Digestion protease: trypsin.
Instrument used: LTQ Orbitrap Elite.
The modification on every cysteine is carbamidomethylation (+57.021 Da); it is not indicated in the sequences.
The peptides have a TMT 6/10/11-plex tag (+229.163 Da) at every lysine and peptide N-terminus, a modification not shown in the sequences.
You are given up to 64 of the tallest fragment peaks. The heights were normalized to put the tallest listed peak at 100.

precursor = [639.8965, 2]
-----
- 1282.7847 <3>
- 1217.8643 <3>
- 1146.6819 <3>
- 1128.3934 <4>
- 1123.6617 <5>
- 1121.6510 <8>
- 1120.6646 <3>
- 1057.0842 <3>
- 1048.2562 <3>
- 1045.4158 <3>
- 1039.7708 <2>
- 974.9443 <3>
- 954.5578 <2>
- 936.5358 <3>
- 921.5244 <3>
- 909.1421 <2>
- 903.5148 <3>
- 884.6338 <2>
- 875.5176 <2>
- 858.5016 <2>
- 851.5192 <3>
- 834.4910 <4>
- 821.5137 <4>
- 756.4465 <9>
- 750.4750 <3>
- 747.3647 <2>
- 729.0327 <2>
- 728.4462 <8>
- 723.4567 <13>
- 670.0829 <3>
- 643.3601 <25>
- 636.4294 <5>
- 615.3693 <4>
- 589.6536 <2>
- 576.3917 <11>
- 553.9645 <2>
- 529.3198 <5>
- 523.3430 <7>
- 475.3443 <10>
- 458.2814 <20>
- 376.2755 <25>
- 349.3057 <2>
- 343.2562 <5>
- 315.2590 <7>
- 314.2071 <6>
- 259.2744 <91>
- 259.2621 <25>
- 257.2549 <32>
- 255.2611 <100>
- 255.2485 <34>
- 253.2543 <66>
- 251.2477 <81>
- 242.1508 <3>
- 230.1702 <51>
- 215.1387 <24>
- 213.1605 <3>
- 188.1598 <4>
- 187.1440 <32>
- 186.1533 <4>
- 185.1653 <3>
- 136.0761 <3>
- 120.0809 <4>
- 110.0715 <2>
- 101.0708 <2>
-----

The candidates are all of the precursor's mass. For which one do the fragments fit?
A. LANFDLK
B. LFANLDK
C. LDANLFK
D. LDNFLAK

Answer: C
Matches (b and y ions) = 4 for A, 4 for B, 12 for C and 6 for D.

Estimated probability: 0.99
Labelled peaks: 230.1702 -> tag ion; 643.3601 -> b4; 376.2755 -> y1; 458.2814 -> b2; 756.4465 -> b5; 728.4462 -> a5; 315.2590 -> a1; 523.3430 -> y2; 636.4294 -> y3; 343.2562 -> b1; 529.3198 -> b3; 615.3693 -> a4; 821.5137 -> y5; 120.0809 -> immonium F; 936.5358 -> y6; 750.4750 -> y4; 903.5148 -> b6; 875.5176 -> a6